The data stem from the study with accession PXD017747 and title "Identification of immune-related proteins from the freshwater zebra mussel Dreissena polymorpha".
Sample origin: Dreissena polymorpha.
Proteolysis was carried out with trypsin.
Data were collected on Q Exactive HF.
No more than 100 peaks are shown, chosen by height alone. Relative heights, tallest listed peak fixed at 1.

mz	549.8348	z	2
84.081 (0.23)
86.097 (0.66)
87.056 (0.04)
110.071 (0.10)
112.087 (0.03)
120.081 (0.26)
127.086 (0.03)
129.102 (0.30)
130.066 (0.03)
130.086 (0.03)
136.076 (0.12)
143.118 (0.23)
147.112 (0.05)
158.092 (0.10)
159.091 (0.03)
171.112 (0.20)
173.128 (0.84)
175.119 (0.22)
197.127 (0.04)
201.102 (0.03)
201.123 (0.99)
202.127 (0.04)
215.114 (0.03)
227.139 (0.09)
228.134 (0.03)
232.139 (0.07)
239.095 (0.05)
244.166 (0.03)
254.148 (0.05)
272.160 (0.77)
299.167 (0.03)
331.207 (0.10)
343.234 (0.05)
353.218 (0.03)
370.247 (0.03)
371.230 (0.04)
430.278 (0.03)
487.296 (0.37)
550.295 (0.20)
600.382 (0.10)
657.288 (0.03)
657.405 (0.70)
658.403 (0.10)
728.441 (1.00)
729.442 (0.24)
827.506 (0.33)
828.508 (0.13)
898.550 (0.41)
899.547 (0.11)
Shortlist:
* SLAVAGLGVVGR (0.99)
Mods: none; Elemental formula: C48H87N15O14; Organism: Dreissena polymorpha; Precursor neutral mass: 1097.655 Da; Residues whose order the peaks leave open: S1-L2
Peak assignments:
  728.441 y8
  201.123 b2
  173.128 a2
  272.160 b3
  657.405 y7
  86.097 imm(L/I)
  898.550 y10
  487.296 y5
  827.506 y9
  729.442 y8 isotope
  143.118 internal AV-CO
  175.119 y1
  171.112 internal AV
  828.508 y9 isotope
  899.547 y10 isotope
  658.403 y7 isotope
  331.207 y3
  600.382 y6
  158.092 y1-NH3
  232.139 y2
  343.234 a4
  254.148 b3-H2O
  371.230 b4
  202.127 b2 isotope
  228.134 internal VAG
  215.114 y2-NH3
  430.278 y4
  353.218 b4-H2O
  112.087 imm(R-NH3)
  244.166 a3